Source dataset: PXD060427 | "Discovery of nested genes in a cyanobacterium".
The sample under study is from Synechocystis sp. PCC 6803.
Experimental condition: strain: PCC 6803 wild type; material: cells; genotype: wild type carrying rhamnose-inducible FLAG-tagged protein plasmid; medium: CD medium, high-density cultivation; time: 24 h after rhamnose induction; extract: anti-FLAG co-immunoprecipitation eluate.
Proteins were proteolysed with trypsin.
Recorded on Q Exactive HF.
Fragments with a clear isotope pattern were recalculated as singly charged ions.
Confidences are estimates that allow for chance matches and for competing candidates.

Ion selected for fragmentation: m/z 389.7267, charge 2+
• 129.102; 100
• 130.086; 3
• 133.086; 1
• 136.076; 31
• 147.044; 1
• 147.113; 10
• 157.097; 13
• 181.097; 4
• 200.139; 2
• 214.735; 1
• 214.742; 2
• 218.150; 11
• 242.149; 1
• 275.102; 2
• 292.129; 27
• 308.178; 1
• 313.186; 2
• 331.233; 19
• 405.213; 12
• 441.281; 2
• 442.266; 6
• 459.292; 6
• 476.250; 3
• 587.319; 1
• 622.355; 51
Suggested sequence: GVYQLAK
Estimated confidence: secure
Also possible: none close
Chemical formula: C36H59N9O10; Precursor mass error: +0.5 ppm; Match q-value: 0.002; Source protein: Sll0596 protein (sll0596, Q55852); Taxon: Synechocystis sp.; Precursor neutral mass: 777.439 Da
Peak annotations:
• 129.102; 100 <a2>
• 130.086; 3 <y1-NH3>
• 133.086; 1 <unknown>
• 136.076; 31 <immonium Y>
• 147.044; 1 <unknown>
• 147.113; 10 <y1>
• 157.097; 13 <b2>
• 181.097; 4 <unknown>
• 200.139; 2 <y2-H2O>
• 214.735; 1 <unknown>
• 214.742; 2 <unknown>
• 218.150; 11 <y2>
• 242.149; 1 <internal QL>
• 275.102; 2 <unknown>
• 292.129; 27 <internal YQ>
• 308.178; 1 <unknown>
• 313.186; 2 <internal QLA>
• 331.233; 19 <y3>
• 405.213; 12 <internal YQL>
• 441.281; 2 <y4-H2O>
• 442.266; 6 <y4-NH3>
• 459.292; 6 <y4>
• 476.250; 3 <internal YQLA>
• 587.319; 1 <unknown>
• 622.355; 51 <y5>